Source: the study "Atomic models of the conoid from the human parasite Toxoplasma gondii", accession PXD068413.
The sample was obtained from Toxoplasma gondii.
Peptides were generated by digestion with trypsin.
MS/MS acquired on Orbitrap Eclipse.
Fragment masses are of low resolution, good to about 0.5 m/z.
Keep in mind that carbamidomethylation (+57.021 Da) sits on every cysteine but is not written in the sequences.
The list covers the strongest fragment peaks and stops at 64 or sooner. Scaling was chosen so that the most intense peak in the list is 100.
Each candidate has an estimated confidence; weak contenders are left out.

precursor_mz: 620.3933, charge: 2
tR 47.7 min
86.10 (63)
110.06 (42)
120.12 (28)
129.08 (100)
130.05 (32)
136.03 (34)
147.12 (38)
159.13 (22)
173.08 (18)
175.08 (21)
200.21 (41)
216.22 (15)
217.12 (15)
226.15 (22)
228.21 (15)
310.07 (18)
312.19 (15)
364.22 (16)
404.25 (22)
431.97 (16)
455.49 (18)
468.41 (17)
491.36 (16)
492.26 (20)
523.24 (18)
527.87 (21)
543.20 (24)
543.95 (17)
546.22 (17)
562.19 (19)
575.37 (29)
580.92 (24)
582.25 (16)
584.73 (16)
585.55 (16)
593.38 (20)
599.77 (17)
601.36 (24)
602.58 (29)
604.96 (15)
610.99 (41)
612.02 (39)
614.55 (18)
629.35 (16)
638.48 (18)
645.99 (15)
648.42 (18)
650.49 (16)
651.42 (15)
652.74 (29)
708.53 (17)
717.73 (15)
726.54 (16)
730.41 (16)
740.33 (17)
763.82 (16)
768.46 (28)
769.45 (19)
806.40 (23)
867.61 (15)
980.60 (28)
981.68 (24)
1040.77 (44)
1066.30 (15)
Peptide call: AKGQQLLQLIK [near certain]
Elemental formula: C56H102N16O15
Calculated monoisotopic mass: 1238.7711 Da
Explained intensity: 26%
Bond coverage: 5 of 10
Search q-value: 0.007
Measured neutral mass: 1238.772 Da
Residues whose order the peaks leave open: A1-K2, G3-L6, L7-Q8
Interpreted peaks: 86.10 = imm L/I | 129.08 = y1-H2O | 147.12 = y1 | 200.21 = b2 | 610.99 = precursor-H2O^2 | 614.55 = y5 | 867.61 = b8 | 980.60 = b9 | 1040.77 = y9